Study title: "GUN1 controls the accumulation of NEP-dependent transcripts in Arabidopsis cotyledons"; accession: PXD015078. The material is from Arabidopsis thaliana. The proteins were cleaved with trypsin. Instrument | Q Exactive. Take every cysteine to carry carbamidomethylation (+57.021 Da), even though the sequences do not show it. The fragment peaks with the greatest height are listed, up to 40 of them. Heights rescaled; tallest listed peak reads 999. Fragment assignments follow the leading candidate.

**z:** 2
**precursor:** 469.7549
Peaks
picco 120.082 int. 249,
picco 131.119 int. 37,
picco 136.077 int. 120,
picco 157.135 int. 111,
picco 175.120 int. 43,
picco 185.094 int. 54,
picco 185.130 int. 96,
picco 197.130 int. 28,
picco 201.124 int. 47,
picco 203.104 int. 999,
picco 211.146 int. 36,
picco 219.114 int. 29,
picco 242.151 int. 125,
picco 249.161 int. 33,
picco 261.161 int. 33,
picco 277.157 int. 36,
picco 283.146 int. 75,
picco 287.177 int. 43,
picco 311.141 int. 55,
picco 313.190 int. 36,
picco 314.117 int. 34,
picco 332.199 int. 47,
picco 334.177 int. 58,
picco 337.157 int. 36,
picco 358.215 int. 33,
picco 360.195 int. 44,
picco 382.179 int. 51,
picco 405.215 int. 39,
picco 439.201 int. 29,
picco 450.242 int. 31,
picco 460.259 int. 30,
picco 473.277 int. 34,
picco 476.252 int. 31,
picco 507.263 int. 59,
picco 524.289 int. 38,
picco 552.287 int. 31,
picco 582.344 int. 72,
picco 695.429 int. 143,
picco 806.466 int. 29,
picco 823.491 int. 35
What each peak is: 120.08 F immonium | 136.08 Y immonium | 157.14 a2 | 185.09 y2-H2O | 185.13 b2 | 203.10 y2 | 219.11 int. AF | 242.15 int. LGA | 249.16 int. YL-CO | 277.16 int. YL | 283.15 int. FY-CO | 311.14 int. FY | 332.20 b3 | 334.18 int. YLG | 382.18 int. AFY | 405.22 int. YLGA
Best hit: LAFYLGAPS
Estimated probability: 0.90
Modified residues: none; Molecular formula: C46H67N9O12; Calculated mass: 937.4909 Da; Error: +4.6 ppm; Observed mass: 937.495 Da